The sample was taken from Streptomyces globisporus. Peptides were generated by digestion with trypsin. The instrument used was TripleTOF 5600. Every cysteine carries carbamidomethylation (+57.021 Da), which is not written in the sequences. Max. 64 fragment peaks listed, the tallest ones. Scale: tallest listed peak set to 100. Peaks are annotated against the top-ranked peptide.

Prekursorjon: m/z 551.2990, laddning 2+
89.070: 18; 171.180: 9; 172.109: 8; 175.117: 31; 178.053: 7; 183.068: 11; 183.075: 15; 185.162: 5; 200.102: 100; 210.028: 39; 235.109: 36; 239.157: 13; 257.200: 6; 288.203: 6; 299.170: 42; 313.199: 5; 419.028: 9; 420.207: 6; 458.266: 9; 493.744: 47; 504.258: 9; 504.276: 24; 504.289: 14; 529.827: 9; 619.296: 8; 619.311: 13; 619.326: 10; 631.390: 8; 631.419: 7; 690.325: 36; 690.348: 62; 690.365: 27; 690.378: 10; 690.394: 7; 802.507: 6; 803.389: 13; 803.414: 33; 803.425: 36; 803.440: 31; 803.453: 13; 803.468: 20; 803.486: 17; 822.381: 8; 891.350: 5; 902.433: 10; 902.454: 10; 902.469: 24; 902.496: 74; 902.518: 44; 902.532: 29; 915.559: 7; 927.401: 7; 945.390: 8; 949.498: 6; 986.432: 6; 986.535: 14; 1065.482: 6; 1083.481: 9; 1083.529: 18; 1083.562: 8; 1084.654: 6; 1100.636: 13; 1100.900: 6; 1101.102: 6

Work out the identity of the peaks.
175.117 [y1 +R], 504.276 [y4 +TLD], 619.311 [y5 +D], 690.348 [y6 +A], 803.425 [y7 +L], 902.496 [y8 +V], 200.102 [b2 +AQ], 299.170 [b3 +V], 183.075 [b2-NH3], 172.109 [a2]

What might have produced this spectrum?
AQVLADTLDR (very strong)

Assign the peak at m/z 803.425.
m/z 803.425 is y7: the last 7 residues (LADTLDR), charge 1+.

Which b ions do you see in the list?
b2 and b3.

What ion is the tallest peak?
Identity of m/z 200.102: b2 - the first 2 residues (AQ), charge 1+.

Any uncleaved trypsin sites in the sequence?
The peptide contains none.